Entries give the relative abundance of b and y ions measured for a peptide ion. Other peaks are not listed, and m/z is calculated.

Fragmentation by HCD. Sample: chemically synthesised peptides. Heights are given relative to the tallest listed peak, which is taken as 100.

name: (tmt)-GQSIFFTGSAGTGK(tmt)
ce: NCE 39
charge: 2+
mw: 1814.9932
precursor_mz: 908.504
masses: [287.192,376.276,415.250,433.297,502.282,534.345,591.366,615.366,662.403,749.435,762.435,806.457,907.505,909.503,1010.551,1054.573,1067.572,1154.604,1201.641,1225.641,1282.663,1314.725,1383.711,1401.758]
heights: [37,30,56,44,100,20,39,67,20,14,52,32,26,60,11,18,6,7,18,3,3,3,2,3]
ion: ["b1+","y1+","b2+","y2+","b3+","y3+","y4+","b4+","y5+","y6+","b5+","y7+","y8+","b6+","b7+","y9+","b8+","b9+","y10+","b10+","b11+","y11+","b12+","y12+"]

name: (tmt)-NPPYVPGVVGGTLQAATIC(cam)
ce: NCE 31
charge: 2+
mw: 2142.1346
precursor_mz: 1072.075
masses: [179.048,292.133,344.213,393.180,701.382,800.450,1053.593,1152.661,1209.683,1266.704,1343.699,1367.752,1480.836]
heights: [18,8,24,4,13,100,24,26,4,3,3,5,6]
ion: ["y1+","y2+","b1+","y3+","b4+","b5+","b8+","b9+","b10+","b11+","y14+","b12+","b13+"]

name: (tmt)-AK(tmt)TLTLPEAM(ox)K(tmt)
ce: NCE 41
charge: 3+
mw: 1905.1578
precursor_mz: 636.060
masses: [262.159,301.207,329.736,376.276,380.260,410.725,436.802,487.326,523.311,543.868,592.394,594.348,656.916,658.465,692.434,723.391,759.513,820.444,872.597,973.645,1086.729,1312.824,1530.897]
heights: [1,6,8,28,31,5,63,100,4,37,4,8,13,8,5,5,11,9,16,24,10,1,1]
ion: ["y2++","b1+","b2++","y1+","b3++","y5++","b4++","b5++","y2+","b6++","b7++","y3+","b8++","b2+","b9++","y4+","b3+","y5+","b4+","b5+","b6+","b8+","b10+"]

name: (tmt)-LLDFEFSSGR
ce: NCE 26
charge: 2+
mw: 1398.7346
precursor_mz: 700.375
masses: [319.172,343.254,406.204,456.338,553.273,571.365,718.434,829.384,847.476,944.411,994.545,1057.495,1081.577,1168.609,1225.630]
heights: [4,38,4,18,35,97,9,100,46,17,17,39,11,5,11]
ion: ["y3+","b1+","y4+","b2+","y5+","b3+","b4+","y7+","b5+","y8+","b6+","y9+","b7+","b8+","b9+"]

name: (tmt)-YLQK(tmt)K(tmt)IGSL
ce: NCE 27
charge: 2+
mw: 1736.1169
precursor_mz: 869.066
masses: [393.234,506.318,616.411,634.376,672.953,674.950,731.492,746.497,760.002,803.518,991.634,1231.814,1344.898]
heights: [18,13,6,6,14,37,100,14,49,57,8,8,10]
ion: ["b1+","b2+","y7++","b3+","y8++","b5++","b6++","y5+","b7++","b8++","b4+","y7+","y8+"]

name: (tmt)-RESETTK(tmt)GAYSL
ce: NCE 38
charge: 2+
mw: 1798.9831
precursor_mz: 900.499
masses: [132.102,219.134,386.271,515.314,602.346,645.875,674.385,709.904,731.389,791.435,832.436,834.951,867.514,933.484,968.561,1069.609,1198.652,1285.684,1414.726,1581.864]
heights: [2,9,54,17,8,45,50,100,35,89,7,48,18,8,11,18,4,12,15,3]
ion: ["y1+","y2+","b1+","b2+","b3+","b7++","b8++","b9++","b4+","b10++","b5+","b11++","y6+","b6+","y7+","y8+","y9+","y10+","y11+","b10+"]

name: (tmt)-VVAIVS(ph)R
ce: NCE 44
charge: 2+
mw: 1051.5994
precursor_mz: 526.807
masses: [175.119,329.239,428.307,499.344,612.428,711.497]
heights: [31,49,49,100,30,3]
ion: ["y1+","b1+","b2+","b3+","b4+","b5+"]